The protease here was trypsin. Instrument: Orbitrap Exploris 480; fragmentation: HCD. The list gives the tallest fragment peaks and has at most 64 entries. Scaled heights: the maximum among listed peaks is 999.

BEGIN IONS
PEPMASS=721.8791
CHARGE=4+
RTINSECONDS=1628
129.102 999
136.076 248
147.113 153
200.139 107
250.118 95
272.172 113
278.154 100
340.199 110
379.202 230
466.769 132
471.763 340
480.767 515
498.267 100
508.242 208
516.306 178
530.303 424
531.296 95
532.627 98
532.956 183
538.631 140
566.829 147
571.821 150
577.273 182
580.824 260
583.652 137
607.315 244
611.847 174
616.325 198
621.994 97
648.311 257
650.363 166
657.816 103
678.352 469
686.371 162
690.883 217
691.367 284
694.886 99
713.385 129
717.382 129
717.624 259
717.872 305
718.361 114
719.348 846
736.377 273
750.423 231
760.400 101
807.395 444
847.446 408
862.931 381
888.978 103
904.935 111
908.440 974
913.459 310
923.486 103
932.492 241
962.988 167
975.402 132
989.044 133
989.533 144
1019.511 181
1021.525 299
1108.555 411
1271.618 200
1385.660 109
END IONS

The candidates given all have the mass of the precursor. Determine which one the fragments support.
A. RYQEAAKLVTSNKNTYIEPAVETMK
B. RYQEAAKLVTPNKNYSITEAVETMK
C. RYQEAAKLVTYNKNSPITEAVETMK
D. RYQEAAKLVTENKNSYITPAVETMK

The answer is RYQEAAKLVTPNKNYSITEAVETMK, option B. Match counts for b and y ions: 18 for A, 30 for B, 24 for C and 19 for D.

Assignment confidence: 0.99
Annotation: y1-H2O (129.102), imm(Y) (136.076), y1 (147.113), internal AK (200.139), y2 (278.154), internal PNK (340.199), y3 (379.202), b8-H2O++ (471.763), b8++ (480.767), y4 (508.242), b9++ (530.303), b14+++ (538.631), b10-H2O++ (571.821), b4 (577.273), b10++ (580.824), y5 (607.315), b16+++ (621.994), b5 (648.311), y6 (678.352), b12++ (686.371), p-H2O++++ (717.382), p-NH3++++ (717.624), p-NH3++++ isotope (717.872), b6 (719.348), b19+++ (736.377), b13++ (750.423), y7 (807.395), b7 (847.446), y15++ (862.931), b15++ (888.978), y16-NH3++ (904.935), y8 (908.440), y16++ (913.459), b16-H2O++ (923.486), b16++ (932.492), y17++ (962.988), b17++ (989.044), y9 (1021.525), y10 (1108.555), y11 (1271.618), y12 (1385.660)